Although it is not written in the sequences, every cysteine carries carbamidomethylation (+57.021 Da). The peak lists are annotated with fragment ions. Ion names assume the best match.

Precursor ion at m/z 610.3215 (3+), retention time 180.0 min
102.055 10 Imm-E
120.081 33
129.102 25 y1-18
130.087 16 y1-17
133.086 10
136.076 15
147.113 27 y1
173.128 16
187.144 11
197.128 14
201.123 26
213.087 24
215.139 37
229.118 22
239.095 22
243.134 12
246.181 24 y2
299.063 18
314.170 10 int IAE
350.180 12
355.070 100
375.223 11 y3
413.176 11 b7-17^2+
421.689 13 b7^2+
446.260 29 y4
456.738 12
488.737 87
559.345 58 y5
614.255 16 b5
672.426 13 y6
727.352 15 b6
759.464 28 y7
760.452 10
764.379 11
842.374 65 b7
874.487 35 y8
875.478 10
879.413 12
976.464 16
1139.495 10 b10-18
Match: DNNRNLDLDSIIAEVK - 0.99
Mods: none | Monoisotopic mass: 1827.9327 Da | Precursor error: +5.5 ppm | Share of listed intensity explained: 44% | Precursor neutral mass: 1827.943 Da | Residues the ladder does not order: D1-N5

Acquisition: The sample was prepared from Homo sapiens. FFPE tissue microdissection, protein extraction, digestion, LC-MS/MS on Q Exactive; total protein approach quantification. Experimental condition: material: colorectal tissue, microdissected cells (FFPE); clinical group: cancer. Fragmentation by HCD.